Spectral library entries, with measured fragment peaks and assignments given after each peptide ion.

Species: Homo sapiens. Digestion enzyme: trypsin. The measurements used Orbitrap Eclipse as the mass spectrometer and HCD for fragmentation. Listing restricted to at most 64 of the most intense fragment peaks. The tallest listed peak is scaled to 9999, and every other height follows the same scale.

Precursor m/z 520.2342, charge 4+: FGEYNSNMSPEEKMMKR
```text
pic 120.080 intensité 3801 F immonium
pic 129.102 intensité 1507
pic 136.075 intensité 1875 Y immonium
pic 147.112 intensité 415
pic 175.119 intensité 1105 y1
pic 177.101 intensité 417 a2
pic 181.551 intensité 554
pic 183.076 intensité 828
pic 199.107 intensité 583 internal-PE-28
pic 200.103 intensité 756
pic 202.081 intensité 607 internal-NS
pic 205.097 intensité 1302 b2
pic 227.102 intensité 987 internal-PE
pic 247.107 intensité 431
pic 310.176 intensité 640
pic 334.140 intensité 1378 b3
pic 350.181 intensité 1500 y8(3+)
pic 356.145 intensité 441 internal-PEE
pic 379.527 intensité 409
pic 418.754 intensité 917
pic 427.758 intensité 1820
pic 434.254 intensité 625 y3
pic 466.261 intensité 775
pic 467.239 intensité 532 y7-18(2+)
pic 476.243 intensité 852 y7(2+)
pic 497.201 intensité 497 b4
pic 514.277 intensité 518
pic 524.768 intensité 9999 y8(2+)
pic 553.298 intensité 1496
pic 559.277 intensité 463 y9-18(2+)
pic 565.294 intensité 1295 y4
pic 568.283 intensité 4802 y9(2+)
pic 585.370 intensité 702
pic 611.244 intensité 757 b5
pic 615.299 intensité 410
pic 621.310 intensité 1940
pic 625.302 intensité 532
pic 633.804 intensité 2312 y10(2+)
pic 647.839 intensité 429
pic 648.343 intensité 476
pic 650.782 intensité 965
pic 663.997 intensité 546
pic 664.326 intensité 1061
pic 682.313 intensité 734 y11-17(2+)
pic 686.418 intensité 459
pic 690.825 intensité 957 y11(2+)
pic 693.389 intensité 698 y5
pic 703.354 intensité 512
pic 712.360 intensité 453
pic 726.326 intensité 557
pic 734.340 intensité 580 y12(2+)
pic 778.263 intensité 419
pic 782.851 intensité 687 y13-17(2+)
pic 795.297 intensité 782 b7-17
pic 801.413 intensité 713
pic 812.316 intensité 618 b7
pic 821.304 intensité 418
pic 822.431 intensité 1501 y6
pic 838.337 intensité 875
pic 854.508 intensité 762
pic 930.455 intensité 904
pic 951.475 intensité 795 y7
pic 1029.519 intensité 686
pic 1048.526 intensité 1226 y8
```
Estimated probability: 99%

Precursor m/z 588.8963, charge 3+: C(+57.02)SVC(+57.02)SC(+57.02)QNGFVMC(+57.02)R
```text
pic 120.081 intensité 2727 F immonium
pic 133.043 intensité 1802 a1
pic 144.675 intensité 695
pic 175.119 intensité 1355 y1
pic 248.072 intensité 1302 b2
pic 297.110 intensité 1078
pic 314.202 intensité 1005
pic 329.128 intensité 3003 b3-18
pic 335.150 intensité 1781 y2
pic 347.139 intensité 2285 b3
pic 416.159 intensité 1227
pic 445.431 intensité 1114
pic 466.194 intensité 5751 y3
pic 507.175 intensité 2688 b4
pic 558.183 intensité 1196
pic 565.261 intensité 9999 y4
pic 712.329 intensité 2746 y5
pic 769.352 intensité 5351 y6
pic 866.364 intensité 1805 y7-17
pic 883.394 intensité 3029 y7
pic 994.418 intensité 1897 y8-17
pic 1631.675 intensité 1124
pic 1649.302 intensité 1241
```
Estimated probability: 99%

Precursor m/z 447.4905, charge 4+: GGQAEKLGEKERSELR
```text
pic 115.049 intensité 1313 b2
pic 129.101 intensité 3108
pic 132.076 intensité 615
pic 155.081 intensité 521
pic 169.060 intensité 315
pic 173.091 intensité 749 internal-AE-28
pic 175.118 intensité 555 y1
pic 186.087 intensité 605 internal-GQ
pic 201.086 intensité 362 internal-AE
pic 240.133 intensité 1154
pic 243.108 intensité 795 b3
pic 288.202 intensité 2081 y2
pic 330.693 intensité 473 y5(2+)
pic 368.530 intensité 492 y9(3+)
pic 395.213 intensité 479 y6(2+)
pic 406.561 intensité 314
pic 410.220 intensité 679
pic 410.472 intensité 779
pic 414.477 intensité 1897
pic 414.724 intensité 5175
pic 414.974 intensité 3989
pic 417.974 intensité 315
pic 420.221 intensité 536
pic 420.469 intensité 476
pic 424.475 intensité 1753
pic 424.724 intensité 2210
pic 428.978 intensité 502
pic 429.229 intensité 412
pic 433.486 intensité 637
pic 438.982 intensité 329
pic 443.243 intensité 1511
pic 443.486 intensité 633
pic 443.734 intensité 464
pic 457.249 intensité 284
pic 459.261 intensité 1946 y7(2+)
pic 485.935 intensité 2276
pic 491.938 intensité 807 y12(3+)
pic 503.612 intensité 396
pic 503.945 intensité 425
pic 504.277 intensité 578 y4
pic 509.942 intensité 291
pic 510.278 intensité 406
pic 515.617 intensité 5781 y13(3+)
pic 523.783 intensité 865 y8(2+)
pic 535.278 intensité 312
pic 543.781 intensité 663 y9-17(2+)
pic 546.624 intensité 732
pic 546.957 intensité 899
pic 552.295 intensité 9999 y9(2+)
pic 558.301 intensité 608 y14(3+)
pic 565.630 intensité 545
pic 565.966 intensité 693
pic 577.310 intensité 365 y15(3+)
pic 600.322 intensité 428 y10-17(2+)
pic 608.835 intensité 8066 y10(2+)
pic 653.372 intensité 846
pic 664.377 intensité 416
pic 672.883 intensité 3562 y11(2+)
pic 684.847 intensité 309
pic 728.397 intensité 321 y12-18(2+)
pic 737.403 intensité 1128 y12(2+)
pic 772.923 intensité 500 y13(2+)
pic 816.382 intensité 531
pic 929.469 intensité 301
```
Estimated probability: 99%